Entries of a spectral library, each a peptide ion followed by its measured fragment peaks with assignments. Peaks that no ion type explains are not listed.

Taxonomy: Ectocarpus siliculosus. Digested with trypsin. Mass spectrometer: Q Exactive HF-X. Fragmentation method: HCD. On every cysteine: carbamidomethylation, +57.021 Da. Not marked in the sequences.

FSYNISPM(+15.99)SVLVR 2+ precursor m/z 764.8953
120.081=0.645 [imm(F)]
136.076=1.000 [imm(Y)]
175.119=0.300 [y1]
200.139=0.202 [int(NI-CO)]
207.113=0.156 [a2]
217.100=0.097 [b2-H2O]
228.134=0.135 [int(NI)]
235.107=0.313 [b2]
278.114=0.310 [int(YN)]
365.144=0.141 [int(SYN)]
380.160=0.163 [b3-H2O]
512.213=0.213 [b4]
753.464=0.305 [y7-CH4SO]
817.461=0.617 [y7]
840.495=0.514 [y8-CH4SO]
904.493=0.932 [y8]
1017.579=0.213 [y9]
1067.624=0.120 [y10-CH4SO]
1131.617=0.164 [y10]
Assignment confidence: very strong